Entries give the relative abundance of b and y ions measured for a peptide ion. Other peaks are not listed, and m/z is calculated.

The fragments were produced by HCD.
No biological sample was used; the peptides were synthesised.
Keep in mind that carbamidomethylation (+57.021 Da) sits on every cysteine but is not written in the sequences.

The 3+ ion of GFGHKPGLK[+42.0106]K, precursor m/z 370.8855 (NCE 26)
147.113	5	y1
205.097	14	b2
262.119	2	b3
292.692	14	y5²⁺
312.666	1	b6²⁺
317.218	9	y2
356.739	6	y6²⁺
399.178	2	b4
425.269	15	y7²⁺
430.302	4	y3
453.780	100	y8²⁺
487.324	11	y4
527.273	2	b5
527.314	2	y9²⁺
584.377	74	y5
712.472	23	y6

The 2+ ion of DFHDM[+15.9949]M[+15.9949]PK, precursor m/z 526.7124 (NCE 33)
147.113	21	y1
244.166	54	y2
263.103	7	b2
391.201	9	y3
395.665	100	y6²⁺
400.162	42	b3
469.199	21	y7²⁺
515.188	25	b4
538.236	25	y4
653.263	40	y5
662.224	18	b5
790.322	25	y6
809.259	7	b6

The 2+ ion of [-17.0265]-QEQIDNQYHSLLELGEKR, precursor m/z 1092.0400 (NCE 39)
175.119	34	y1
241.082	19	b2
303.214	35	y2
369.140	100	b3
432.257	3	y3
482.225	20	b4
489.278	14	y4
591.336	5	y10²⁺
597.251	5	b5
602.362	28	y5
711.294	6	b6
731.405	18	y6
839.353	12	b7
844.489	17	y7
957.573	21	y8
1002.416	3	b8
1044.605	53	y9
1139.475	4	b9
1181.664	42	y10
1344.727	21	y11
1472.786	4	y12
1586.828	5	y13
1701.855	4	y14

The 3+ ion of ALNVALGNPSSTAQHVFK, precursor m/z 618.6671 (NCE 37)
147.113	18	y1
185.128	100	b2
197.128	1	y3²⁺
294.181	36	y2
299.171	76	b3
393.250	13	y3
398.240	15	b4
415.730	2	y7²⁺
459.246	3	y8²⁺
469.277	6	b5
502.762	5	y9²⁺
530.309	34	y4
551.288	68	y10²⁺
608.309	4	y11²⁺
636.820	4	y12²⁺
658.367	11	y5
693.362	6	y13²⁺
728.881	2	y14²⁺
729.404	23	y6
753.425	2	b8
830.452	22	y7
917.484	41	y8
1004.516	33	y9
1101.569	88	y10
1215.612	7	y11
1272.633	18	y12
1385.717	4	y13
1456.754	2	y14

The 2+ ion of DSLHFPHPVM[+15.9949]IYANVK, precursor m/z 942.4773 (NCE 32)
147.113	13	y1
246.181	11	y2
360.224	10	y3
431.261	11	y4
453.209	100	b4
589.277	20	b10²⁺
594.325	18	y5
600.278	55	b5
645.819	15	b11²⁺
697.330	4	b6
707.409	4	y6
727.350	6	b12²⁺
762.869	6	b13²⁺
819.890	11	b14²⁺
834.389	20	b7
854.444	9	y7
1030.510	5	b9
1050.565	22	y9
1187.624	6	y10
1284.677	38	y11
1290.630	4	b11
1431.745	6	y12
1453.693	4	b12

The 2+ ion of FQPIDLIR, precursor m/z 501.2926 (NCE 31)
175.119	3	y1
276.134	18	b2
363.729	18	y6²⁺
401.287	7	y3
516.314	10	y4
629.398	5	y5
726.451	100	y6